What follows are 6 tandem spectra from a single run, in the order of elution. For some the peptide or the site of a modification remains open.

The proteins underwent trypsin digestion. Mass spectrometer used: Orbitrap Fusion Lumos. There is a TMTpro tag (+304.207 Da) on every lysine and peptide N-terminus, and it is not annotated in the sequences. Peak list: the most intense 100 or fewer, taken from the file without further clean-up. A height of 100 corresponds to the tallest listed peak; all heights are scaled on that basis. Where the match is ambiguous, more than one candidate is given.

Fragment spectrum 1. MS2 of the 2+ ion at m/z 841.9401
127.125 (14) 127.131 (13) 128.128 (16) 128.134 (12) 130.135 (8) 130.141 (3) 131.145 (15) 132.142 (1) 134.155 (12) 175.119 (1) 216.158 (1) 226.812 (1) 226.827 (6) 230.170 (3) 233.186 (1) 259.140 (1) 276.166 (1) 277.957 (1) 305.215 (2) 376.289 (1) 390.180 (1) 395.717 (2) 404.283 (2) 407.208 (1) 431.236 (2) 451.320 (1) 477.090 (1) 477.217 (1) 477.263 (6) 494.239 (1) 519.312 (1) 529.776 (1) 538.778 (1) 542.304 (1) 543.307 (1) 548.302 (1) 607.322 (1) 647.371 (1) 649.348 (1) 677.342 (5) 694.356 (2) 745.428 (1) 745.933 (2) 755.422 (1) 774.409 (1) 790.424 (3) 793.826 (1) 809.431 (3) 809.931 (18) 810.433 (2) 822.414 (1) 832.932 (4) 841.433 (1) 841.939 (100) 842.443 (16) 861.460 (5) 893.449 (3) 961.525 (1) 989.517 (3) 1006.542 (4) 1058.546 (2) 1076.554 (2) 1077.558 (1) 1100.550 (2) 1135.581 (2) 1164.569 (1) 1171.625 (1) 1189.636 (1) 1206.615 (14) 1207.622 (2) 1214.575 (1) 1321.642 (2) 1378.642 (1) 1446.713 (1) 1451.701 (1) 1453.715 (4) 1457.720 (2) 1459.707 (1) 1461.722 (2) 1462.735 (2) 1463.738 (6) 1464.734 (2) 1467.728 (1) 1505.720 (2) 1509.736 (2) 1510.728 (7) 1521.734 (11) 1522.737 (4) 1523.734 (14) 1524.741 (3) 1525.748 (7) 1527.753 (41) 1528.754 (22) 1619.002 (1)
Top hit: GDAELAQSISMTR 99%
Modified residues: only the fixed ones | Chemical formula: C63[13C]7H120N18[15N]2O25S | Stretches of unproven order: none
Explained peaks: 175.12 = y1, 276.17 = y2, 407.21 = y3, 494.24 = y4, 607.32 = y5, 694.36 = y6, 822.41 = y7, 893.45 = y8, 1006.54 = y9, 1135.58 = y10, 1206.62 = y11, 1321.64 = y12, 477.26 = b2, 548.30 = b3, 677.34 = b4, 790.42 = b5, 861.46 = b6, 989.52 = b7, 1076.55 = b8, 1189.64 = b9, 259.14 = y2-NH3, 390.18 = y3-NH3, 477.22 = y4-NH3, 1058.55 = b8-H2O, 1171.63 = b9-H2O, 649.35 = a4, 961.53 = a7, 832.93 = precursor-H2O(2+), 841.94 = precursor(2+), 305.22 = tag ion, 127.13 = reporter ion, 127.13 = reporter ion, 128.13 = reporter ion, 128.13 = reporter ion, 130.14 = reporter ion, 130.14 = reporter ion, 131.15 = reporter ion, 132.14 = reporter ion, 134.16 = reporter ion, 842.44 = precursor(2+) M+1, 1077.56 = b8 M+1, 1207.62 = y11 M+1

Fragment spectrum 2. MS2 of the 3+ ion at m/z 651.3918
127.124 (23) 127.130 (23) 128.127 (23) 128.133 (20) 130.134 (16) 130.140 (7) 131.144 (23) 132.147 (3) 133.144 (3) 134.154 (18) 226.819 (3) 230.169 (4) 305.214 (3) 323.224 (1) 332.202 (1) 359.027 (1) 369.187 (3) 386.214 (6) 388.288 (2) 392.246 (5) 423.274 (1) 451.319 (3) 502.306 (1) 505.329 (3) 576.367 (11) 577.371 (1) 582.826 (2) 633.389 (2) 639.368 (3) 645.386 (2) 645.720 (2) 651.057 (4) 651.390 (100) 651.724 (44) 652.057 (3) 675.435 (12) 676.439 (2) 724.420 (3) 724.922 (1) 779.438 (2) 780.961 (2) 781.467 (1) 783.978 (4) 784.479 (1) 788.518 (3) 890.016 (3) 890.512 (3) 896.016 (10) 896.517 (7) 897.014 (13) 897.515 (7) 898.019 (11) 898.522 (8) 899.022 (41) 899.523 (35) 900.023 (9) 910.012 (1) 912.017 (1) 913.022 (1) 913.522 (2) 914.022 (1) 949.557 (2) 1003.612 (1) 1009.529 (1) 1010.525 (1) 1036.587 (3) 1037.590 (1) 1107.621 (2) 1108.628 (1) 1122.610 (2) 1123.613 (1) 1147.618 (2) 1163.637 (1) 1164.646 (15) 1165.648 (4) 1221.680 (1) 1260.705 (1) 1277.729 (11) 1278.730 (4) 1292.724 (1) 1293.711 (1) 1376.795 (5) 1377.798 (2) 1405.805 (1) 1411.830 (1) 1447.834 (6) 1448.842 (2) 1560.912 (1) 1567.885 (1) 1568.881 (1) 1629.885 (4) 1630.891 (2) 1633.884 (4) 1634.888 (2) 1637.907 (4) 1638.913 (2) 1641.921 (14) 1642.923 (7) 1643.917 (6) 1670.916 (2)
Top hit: SIAVIGASMKPNR 60%; or SIAVLGASMKPNR 35%
The I/L forms fit the peaks equally well.
Explained peaks (first sequence): 386.21 = y3, 949.56 = y5, 1036.59 = y6, 1107.62 = y7, 1164.65 = y8, 582.83 = y8(2+), 1277.73 = y9, 639.37 = y9(2+), 1376.80 = y10, 1447.83 = y11, 724.42 = y11(2+), 1560.91 = y12, 780.96 = y12(2+), 392.25 = b1, 505.33 = b2, 576.37 = b3, 675.44 = b4, 788.52 = b5, 1003.61 = b8, 783.98 = b10(2+), 369.19 = y3-NH3, 1147.62 = y8-NH3, 1260.71 = y9-NH3, 645.39 = precursor-H2O(3+), 651.39 = precursor(3+), 305.21 = tag ion, 127.12 = reporter ion, 127.13 = reporter ion, 128.13 = reporter ion, 128.13 = reporter ion, 130.13 = reporter ion, 130.14 = reporter ion, 131.14 = reporter ion, 132.15 = reporter ion, 133.14 = reporter ion, 134.15 = reporter ion, 577.37 = b3 M+1, 645.72 = precursor-H2O(3+) M+1, 651.72 = precursor(3+) M+1, 652.06 = precursor(3+) M+2, 676.44 = b4 M+1, 724.92 = y11(2+) M+1, 781.47 = y12(2+) M+1, 784.48 = b10(2+) M+1, 1037.59 = y6 M+1, 1108.63 = y7 M+1, 1165.65 = y8 M+1, 1278.73 = y9 M+1, 1377.80 = y10 M+1, 1448.84 = y11 M+1

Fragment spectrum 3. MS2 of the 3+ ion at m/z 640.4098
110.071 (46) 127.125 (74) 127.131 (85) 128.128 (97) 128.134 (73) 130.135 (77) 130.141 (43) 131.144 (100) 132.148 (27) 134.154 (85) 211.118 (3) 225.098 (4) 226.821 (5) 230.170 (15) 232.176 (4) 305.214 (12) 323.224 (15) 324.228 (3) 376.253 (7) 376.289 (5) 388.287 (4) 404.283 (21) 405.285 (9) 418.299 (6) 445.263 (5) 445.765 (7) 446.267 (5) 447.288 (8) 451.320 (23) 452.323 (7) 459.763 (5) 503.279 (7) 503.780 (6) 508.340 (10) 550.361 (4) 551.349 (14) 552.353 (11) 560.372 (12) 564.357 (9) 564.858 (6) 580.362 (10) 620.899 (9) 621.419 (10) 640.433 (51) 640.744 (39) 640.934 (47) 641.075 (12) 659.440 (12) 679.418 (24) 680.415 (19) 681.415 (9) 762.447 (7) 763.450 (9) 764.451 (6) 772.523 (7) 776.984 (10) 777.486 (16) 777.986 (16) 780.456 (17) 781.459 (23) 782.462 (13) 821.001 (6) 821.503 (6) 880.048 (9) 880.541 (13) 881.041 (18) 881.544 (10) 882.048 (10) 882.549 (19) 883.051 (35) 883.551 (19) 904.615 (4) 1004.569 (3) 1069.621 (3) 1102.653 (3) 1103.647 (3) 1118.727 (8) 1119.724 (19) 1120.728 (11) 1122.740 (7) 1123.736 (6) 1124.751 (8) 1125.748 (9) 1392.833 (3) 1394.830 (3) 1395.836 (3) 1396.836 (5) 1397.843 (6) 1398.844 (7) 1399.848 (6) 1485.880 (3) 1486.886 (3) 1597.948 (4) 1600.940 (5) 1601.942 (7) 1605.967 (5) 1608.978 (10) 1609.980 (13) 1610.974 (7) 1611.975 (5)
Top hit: LKNYLVEK 90%
Modified residues: only the fixed ones | Chemical formula: C71[13C]21H154N14[15N]6O22 | Stretches of unproven order: N3-Y4
Explained peaks: 451.32 = y1, 580.36 = y2, 1069.62 = y6, 418.30 = b1, 564.36 = b4(2+), 620.90 = b5(2+), 305.21 = tag ion, 127.13 = reporter ion, 127.13 = reporter ion, 128.13 = reporter ion, 128.13 = reporter ion, 130.14 = reporter ion, 130.14 = reporter ion, 131.14 = reporter ion, 132.15 = reporter ion, 134.15 = reporter ion, 452.32 = y1 M+1, 564.86 = b4(2+) M+1

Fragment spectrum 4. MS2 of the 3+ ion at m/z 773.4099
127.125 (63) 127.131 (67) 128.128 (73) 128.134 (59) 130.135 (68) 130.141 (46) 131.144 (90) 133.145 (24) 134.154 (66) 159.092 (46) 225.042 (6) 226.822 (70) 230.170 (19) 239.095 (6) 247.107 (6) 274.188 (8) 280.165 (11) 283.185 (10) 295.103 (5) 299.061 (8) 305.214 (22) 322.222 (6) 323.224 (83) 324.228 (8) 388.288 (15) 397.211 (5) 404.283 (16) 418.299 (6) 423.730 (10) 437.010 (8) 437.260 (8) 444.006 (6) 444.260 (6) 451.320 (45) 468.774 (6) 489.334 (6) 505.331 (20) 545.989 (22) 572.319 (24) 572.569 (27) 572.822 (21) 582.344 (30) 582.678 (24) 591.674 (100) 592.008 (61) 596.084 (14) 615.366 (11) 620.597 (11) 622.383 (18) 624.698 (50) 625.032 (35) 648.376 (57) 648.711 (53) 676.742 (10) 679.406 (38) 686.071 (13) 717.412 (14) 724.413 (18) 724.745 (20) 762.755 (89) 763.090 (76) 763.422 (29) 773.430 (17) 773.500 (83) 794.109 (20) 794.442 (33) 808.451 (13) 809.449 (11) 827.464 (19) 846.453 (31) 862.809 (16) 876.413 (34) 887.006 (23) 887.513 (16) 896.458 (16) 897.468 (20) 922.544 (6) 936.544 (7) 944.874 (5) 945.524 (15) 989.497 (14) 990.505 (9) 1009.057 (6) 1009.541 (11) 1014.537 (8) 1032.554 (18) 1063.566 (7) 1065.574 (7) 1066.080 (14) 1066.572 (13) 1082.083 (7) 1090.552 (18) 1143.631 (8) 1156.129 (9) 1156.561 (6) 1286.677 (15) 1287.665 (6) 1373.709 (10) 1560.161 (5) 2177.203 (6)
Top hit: VTPDEVSPVTLGDNLTSNR 99%
Modified residues: only the fixed ones | Chemical formula: C92[13C]7H165N25[15N]2O36 | Stretches of unproven order: P3-D4, P8-V9, G12-R19
Explained peaks: 876.41 = y8, 989.50 = y9, 1090.55 = y10, 1286.68 = y12, 1373.71 = y13, 404.28 = b1, 505.33 = b2, 717.41 = b4, 846.45 = b5, 945.52 = b6, 1032.55 = b7, 572.32 = y5-H2O, 1014.54 = b7-H2O, 305.21 = tag ion, 127.13 = reporter ion, 127.13 = reporter ion, 128.13 = reporter ion, 128.13 = reporter ion, 130.14 = reporter ion, 130.14 = reporter ion, 131.14 = reporter ion, 133.15 = reporter ion, 134.15 = reporter ion, 990.51 = y9 M+1

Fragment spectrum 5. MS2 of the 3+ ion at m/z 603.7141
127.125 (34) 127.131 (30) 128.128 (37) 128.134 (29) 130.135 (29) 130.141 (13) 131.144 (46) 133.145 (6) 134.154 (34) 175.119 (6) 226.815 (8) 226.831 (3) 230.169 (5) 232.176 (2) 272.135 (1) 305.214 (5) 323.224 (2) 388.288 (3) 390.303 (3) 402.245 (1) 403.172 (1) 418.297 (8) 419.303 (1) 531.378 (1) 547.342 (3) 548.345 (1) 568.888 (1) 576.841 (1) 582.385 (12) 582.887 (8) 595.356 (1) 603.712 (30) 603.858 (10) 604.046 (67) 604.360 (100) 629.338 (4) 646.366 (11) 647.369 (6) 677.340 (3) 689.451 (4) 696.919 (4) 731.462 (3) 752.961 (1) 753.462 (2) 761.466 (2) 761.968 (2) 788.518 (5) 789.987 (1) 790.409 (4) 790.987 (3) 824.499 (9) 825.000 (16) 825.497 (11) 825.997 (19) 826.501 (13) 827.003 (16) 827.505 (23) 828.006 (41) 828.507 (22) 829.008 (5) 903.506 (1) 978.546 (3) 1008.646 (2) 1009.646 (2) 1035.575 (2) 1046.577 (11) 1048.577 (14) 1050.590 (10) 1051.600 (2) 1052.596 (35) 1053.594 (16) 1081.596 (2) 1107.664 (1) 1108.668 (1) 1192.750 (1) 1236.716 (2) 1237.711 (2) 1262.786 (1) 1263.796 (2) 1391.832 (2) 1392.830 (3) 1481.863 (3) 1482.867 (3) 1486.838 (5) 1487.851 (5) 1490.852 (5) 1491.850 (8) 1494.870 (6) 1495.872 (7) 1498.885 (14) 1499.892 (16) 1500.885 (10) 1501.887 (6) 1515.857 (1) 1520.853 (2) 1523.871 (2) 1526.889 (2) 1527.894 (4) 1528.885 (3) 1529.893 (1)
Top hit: IEALKPFGGIR 90%
Modified residues: only the fixed ones | Chemical formula: C72[13C]14H143N17[15N]4O20 | Stretches of unproven order: A3-L4, P6-F7
Explained peaks: 175.12 = y1, 402.25 = y4, 646.37 = y6, 1262.79 = y9, 1391.83 = y10, 418.30 = b1, 547.34 = b2, 731.46 = b4, 582.39 = b5(2+), 761.47 = b9(2+), 629.34 = y6-NH3, 752.96 = b9-NH3(2+), 390.30 = a1, 603.71 = precursor(3+), 305.21 = tag ion, 127.13 = reporter ion, 127.13 = reporter ion, 128.13 = reporter ion, 128.13 = reporter ion, 130.14 = reporter ion, 130.14 = reporter ion, 131.14 = reporter ion, 133.15 = reporter ion, 134.15 = reporter ion, 419.30 = b1 M+1, 548.35 = b2 M+1, 582.89 = b5(2+) M+1, 647.37 = y6 M+1, 753.46 = b9-NH3(2+) M+1, 761.97 = b9(2+) M+1, 1263.80 = y9 M+1

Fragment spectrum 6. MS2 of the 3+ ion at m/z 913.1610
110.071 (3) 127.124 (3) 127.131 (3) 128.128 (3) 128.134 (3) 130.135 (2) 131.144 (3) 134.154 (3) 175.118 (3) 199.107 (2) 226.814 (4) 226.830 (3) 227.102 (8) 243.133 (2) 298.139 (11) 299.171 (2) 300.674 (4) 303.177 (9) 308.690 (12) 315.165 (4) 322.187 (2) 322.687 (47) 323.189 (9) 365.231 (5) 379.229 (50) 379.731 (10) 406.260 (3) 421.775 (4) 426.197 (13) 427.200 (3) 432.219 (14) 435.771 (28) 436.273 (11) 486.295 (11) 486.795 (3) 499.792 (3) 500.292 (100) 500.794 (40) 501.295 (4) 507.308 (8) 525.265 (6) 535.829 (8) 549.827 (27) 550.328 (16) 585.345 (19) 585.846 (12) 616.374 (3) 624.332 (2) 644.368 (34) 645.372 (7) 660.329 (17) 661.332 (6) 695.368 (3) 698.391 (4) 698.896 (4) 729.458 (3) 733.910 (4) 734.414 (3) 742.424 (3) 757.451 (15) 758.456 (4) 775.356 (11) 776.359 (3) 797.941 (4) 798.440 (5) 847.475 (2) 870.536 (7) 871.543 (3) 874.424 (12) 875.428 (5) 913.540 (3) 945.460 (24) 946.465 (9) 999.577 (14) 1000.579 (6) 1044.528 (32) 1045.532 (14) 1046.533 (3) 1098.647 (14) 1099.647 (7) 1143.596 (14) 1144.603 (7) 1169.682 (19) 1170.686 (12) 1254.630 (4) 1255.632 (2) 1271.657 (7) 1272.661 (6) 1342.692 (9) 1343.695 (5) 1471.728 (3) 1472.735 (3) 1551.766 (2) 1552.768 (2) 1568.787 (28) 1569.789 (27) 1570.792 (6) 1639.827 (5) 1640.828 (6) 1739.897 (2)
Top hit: TTHILEVAPEAQVVAVDIDEQR 99%
Modified residues: only the fixed ones | Chemical formula: C113[13C]7H198N30[15N]2O40 | Stretches of unproven order: I18-D19
Explained peaks: 175.12 = y1, 303.18 = y2, 432.22 = y3, 660.33 = y5, 775.36 = y6, 874.42 = y7, 945.46 = y8, 1044.53 = y9, 1143.60 = y10, 1271.66 = y11, 1342.69 = y12, 1471.73 = y13, 1568.79 = y14, 1639.83 = y15, 406.26 = b1, 507.31 = b2, 644.37 = b3, 322.69 = b3(2+), 757.45 = b4, 379.23 = b4(2+), 870.54 = b5, 435.77 = b5(2+), 999.58 = b6, 500.29 = b6(2+), 1098.65 = b7, 549.83 = b7(2+), 1169.68 = b8, 585.35 = b8(2+), 698.39 = b10(2+), 733.91 = b11(2+), 797.94 = b12(2+), 847.48 = b13(2+), 1254.63 = y11-NH3, 1551.77 = y14-NH3, 616.37 = a3, 729.46 = a4, 199.11 = internal PE-CO, 227.10 = internal PE, 243.13 = internal LE, 298.14 = internal APE, 299.17 = internal AQV, 426.20 = internal PEAQ, 525.27 = internal PEAQV, 624.33 = internal PEAQVV, 110.07 = H immonium, 127.12 = reporter ion, 127.13 = reporter ion, 128.13 = reporter ion, 128.13 = reporter ion, 130.14 = reporter ion, 131.14 = reporter ion, 134.15 = reporter ion, 323.19 = b3(2+) M+1, 379.73 = b4(2+) M+1, 427.20 = internal PEAQ M+1, 436.27 = b5(2+) M+1, 500.79 = b6(2+) M+1, 501.30 = b6(2+) M+2, 550.33 = b7(2+) M+1, 585.85 = b8(2+) M+1, 645.37 = b3 M+1, 661.33 = y5 M+1, 698.90 = b10(2+) M+1, 734.41 = b11(2+) M+1, 758.46 = b4 M+1, 776.36 = y6 M+1, 798.44 = b12(2+) M+1, 871.54 = b5 M+1, 875.43 = y7 M+1, 946.47 = y8 M+1, 1000.58 = b6 M+1, 1045.53 = y9 M+1, 1046.53 = y9 M+2, 1099.65 = b7 M+1, 1144.60 = y10 M+1, 1170.69 = b8 M+1, 1255.63 = y11-NH3 M+1, 1272.66 = y11 M+1, 1343.70 = y12 M+1, 1472.74 = y13 M+1, 1552.77 = y14-NH3 M+1, 1569.79 = y14 M+1, 1570.79 = y14 M+2, 1640.83 = y15 M+1